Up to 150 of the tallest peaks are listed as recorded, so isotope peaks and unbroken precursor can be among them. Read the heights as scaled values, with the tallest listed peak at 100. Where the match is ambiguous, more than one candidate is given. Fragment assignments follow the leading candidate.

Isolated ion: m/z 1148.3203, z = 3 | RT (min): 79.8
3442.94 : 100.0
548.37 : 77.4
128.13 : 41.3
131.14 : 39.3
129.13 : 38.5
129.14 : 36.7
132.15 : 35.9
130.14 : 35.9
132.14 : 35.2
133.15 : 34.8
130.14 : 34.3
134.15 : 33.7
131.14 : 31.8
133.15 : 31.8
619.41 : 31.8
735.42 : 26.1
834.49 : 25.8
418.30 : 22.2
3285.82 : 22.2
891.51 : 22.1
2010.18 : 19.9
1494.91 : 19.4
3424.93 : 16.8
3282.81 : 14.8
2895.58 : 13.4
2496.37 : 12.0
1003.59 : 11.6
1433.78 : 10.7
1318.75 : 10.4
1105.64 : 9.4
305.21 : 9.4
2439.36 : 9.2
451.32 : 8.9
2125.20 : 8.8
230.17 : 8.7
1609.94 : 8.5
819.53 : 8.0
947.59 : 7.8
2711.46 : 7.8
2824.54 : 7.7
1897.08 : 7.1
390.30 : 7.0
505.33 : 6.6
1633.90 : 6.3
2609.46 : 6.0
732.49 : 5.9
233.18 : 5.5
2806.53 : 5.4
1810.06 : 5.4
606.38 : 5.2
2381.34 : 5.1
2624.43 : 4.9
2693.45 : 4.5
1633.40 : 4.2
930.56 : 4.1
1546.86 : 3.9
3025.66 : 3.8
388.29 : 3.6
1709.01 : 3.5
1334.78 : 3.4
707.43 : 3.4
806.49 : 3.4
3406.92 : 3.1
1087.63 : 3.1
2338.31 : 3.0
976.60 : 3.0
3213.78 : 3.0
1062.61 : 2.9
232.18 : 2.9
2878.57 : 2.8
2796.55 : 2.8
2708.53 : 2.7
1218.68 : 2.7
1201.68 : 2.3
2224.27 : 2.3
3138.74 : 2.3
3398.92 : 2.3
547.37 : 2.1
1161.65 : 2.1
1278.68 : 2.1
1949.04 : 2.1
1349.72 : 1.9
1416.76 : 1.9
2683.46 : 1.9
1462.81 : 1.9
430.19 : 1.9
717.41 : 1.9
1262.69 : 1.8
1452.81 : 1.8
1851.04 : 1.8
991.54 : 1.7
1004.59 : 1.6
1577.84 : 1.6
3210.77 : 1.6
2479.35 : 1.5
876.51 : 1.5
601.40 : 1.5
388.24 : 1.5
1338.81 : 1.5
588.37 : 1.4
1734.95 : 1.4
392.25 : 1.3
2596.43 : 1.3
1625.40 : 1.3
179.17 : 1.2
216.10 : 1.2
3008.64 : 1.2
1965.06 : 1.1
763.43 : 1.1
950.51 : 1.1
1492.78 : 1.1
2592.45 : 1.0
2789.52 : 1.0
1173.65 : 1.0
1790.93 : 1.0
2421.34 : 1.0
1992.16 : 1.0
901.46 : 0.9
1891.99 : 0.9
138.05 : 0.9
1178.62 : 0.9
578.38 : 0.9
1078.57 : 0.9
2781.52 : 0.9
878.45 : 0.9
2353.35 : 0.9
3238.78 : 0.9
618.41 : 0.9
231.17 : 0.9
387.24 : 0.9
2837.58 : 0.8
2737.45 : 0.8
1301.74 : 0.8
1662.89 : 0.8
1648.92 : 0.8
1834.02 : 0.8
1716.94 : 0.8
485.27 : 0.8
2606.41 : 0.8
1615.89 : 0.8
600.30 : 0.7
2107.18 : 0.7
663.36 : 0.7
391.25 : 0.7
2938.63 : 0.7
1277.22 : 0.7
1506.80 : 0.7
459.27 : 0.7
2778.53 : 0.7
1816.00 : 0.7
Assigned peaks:
451.32 y1
548.37 y2
619.41 y3
732.49 y4
819.53 y5
947.59 y6
1062.61 y7
1494.91 y8
1609.94 y9
1709.01 y10
1810.06 y11
1897.08 y12
2010.18 y13
2125.20 y14
2224.27 y15
2338.31 y16
2439.36 y17
2609.46 y19
2708.53 y20
2837.58 y21
2938.63 y22
3025.66 y23
418.30 b1
505.33 b2
606.38 b3
735.42 b4
834.49 b5
891.51 b6
1105.64 b8
1318.75 b10
1433.78 b11
1546.86 b12
1734.95 b14
1834.02 b15
1949.04 b16
2381.34 b17
2496.37 b18
2624.43 b19
2711.46 b20
2824.54 b21
2895.58 b22
601.40 y3-H2O
930.56 y6-NH3
1992.16 y13-H2O
2107.18 y14-H2O
2421.34 y17-H2O
2592.45 y19-NH3
3008.64 y23-NH3
588.37 b3-H2O
717.41 b4-H2O
1087.63 b8-H2O
1201.68 b9-H2O
1301.74 b10-NH3
1416.76 b11-NH3
1615.89 b13-H2O
1716.94 b14-H2O
1816.00 b15-H2O
2479.35 b18-NH3
2606.41 b19-H2O
2693.45 b20-H2O
2806.53 b21-H2O
2878.57 b22-NH3
390.30 a1
578.38 a3
707.43 a4
806.49 a5
2353.35 a17
2596.43 a19
2683.46 a20
2796.55 a21
3442.94 precursor
216.10 internal TN
430.19 internal TNVD
663.36 internal DK[TMTpro]D
763.43 internal K[TMTpro]DQS
305.21 tag ion
128.13 reporter
129.13 reporter
129.14 reporter
130.14 reporter
130.14 reporter
131.14 reporter
131.14 reporter
132.14 reporter
132.15 reporter
133.15 reporter
133.15 reporter
134.15 reporter
Assignment: [TMTpro]-ISTEVGITNVDLSTVDK[TMTpro]DQSIAPK[TMTpro] (99%)
Modifications: a TMTpro tag on the N-terminus, a TMTpro tag on K17 and a TMTpro tag on K24
Theoretical neutral mass: 3441.9388 Da
Error: +0.1 ppm
Intensity explained: 86%
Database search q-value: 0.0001
Source protein: Dolichyl-diphosphooligosaccharide--protein glycosyltransferase subunit 2 (Rpn2, P25235)
Taxon: Rattus norvegicus
Neutral mass: 3441.939 Da
Residues the ladder does not order: none

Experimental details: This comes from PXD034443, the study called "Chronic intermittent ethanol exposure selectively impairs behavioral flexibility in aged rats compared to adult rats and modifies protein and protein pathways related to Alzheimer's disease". Biological source: Rattus norvegicus. Experimental condition: material: hippocampus; time: aged (70 weeks old at start); tmt mix: ethanol gavage and water gavage rats; fraction: 3. The proteins had been digested by trypsin. Data were collected on Q Exactive HF.